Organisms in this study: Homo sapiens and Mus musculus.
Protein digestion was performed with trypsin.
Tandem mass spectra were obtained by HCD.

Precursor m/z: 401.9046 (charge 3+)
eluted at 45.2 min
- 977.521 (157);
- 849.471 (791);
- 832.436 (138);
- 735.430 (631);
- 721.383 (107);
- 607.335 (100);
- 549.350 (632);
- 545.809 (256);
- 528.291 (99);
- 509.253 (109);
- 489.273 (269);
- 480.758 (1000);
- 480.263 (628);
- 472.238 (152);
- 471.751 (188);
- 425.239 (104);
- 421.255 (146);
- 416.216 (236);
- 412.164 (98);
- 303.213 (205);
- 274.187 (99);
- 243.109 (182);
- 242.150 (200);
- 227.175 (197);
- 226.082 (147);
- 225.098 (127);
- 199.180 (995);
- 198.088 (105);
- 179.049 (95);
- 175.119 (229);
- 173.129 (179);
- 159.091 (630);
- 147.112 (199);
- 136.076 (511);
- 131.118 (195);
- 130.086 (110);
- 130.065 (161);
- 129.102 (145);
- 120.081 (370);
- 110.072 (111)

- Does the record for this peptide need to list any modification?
  None to report.

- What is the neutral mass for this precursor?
  First m/z − 1.00728, then × 3: 1202.692 Da.

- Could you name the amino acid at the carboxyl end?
  Lysine, symbol K.

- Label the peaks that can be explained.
  147.112  y1 +K
303.213  y2 +R
549.350  y4 +FV
735.430  y5 +W
849.471  y6 +N
425.239  y6 2+
977.521  y7 +Q
489.273  y7 2+
545.809  y8 2+ +I
227.175  b2 +LI
129.102  y1-H2O
130.086  y1-NH3
480.758  y7-NH3 2+
199.180  a2
242.150  internal IQ
243.109  internal QN
120.081  Imm-F
159.091  Imm-W

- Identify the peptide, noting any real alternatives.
  LIQNWFVRK
Assignment confidence: very high

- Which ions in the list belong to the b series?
  b2.

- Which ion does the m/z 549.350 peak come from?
  That's y4 at m/z 549.350, in other words the last 4 residues (FVRK), charge 1+.

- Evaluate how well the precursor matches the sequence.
  Since the calculated m/z is 401.9047, the error works out to -0.4 ppm.

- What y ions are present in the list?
  y1, y2, y4, y5, y6, y7 and y8.